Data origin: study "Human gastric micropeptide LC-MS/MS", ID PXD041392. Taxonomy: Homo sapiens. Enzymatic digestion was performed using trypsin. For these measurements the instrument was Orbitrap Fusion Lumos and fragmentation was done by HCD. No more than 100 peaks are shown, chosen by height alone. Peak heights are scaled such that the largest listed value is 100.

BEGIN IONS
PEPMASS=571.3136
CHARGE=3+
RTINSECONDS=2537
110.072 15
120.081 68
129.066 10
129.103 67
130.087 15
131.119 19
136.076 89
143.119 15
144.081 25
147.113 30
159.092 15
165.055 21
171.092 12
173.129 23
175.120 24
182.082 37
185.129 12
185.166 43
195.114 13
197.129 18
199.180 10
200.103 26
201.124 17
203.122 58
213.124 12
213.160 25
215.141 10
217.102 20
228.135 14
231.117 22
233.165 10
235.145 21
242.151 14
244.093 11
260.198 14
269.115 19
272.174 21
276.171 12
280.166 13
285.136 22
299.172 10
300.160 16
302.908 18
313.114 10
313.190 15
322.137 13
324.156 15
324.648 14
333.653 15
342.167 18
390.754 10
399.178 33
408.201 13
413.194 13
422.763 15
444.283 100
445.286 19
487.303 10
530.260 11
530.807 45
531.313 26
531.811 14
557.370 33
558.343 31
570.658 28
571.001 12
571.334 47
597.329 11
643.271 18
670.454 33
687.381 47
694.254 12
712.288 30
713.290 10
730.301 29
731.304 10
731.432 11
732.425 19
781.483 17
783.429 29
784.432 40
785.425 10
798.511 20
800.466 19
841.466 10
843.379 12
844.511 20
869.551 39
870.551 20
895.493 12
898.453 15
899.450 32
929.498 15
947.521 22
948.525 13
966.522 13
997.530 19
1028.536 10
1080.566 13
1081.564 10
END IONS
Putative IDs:
#1 FHNPM(+15.99)SIAQILPSLK - secure
PTMs: oxidation on M5; Chemical formula: C78H126N20O21S; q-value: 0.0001; Protein match: Cobalamin binding intrinsic factor (CBLIF, P27352); Position in protein: 262-276
Fragment annotation:
m/z 110.072: immonium H
m/z 120.081: immonium F
m/z 129.103: y1-H2O
m/z 130.087: y1-NH3
m/z 147.113: y1
m/z 260.198: y2
m/z 285.136: b2
m/z 313.190: int IAQ
m/z 322.137: b5²⁺
m/z 390.754: y7-H2O²⁺
m/z 399.178: b3
m/z 413.194: b7-H2O²⁺
m/z 444.283: y4
m/z 445.286: y4 iso1
m/z 557.370: y5
m/z 643.271: b5
m/z 670.454: y6
m/z 712.288: b6-H2O
m/z 713.290: b6-H2O iso1
m/z 730.301: b6
m/z 731.304: b6 iso1
m/z 781.483: y7-NH3
m/z 798.511: y7
m/z 843.379: b7
m/z 869.551: y8
m/z 870.551: y8 iso1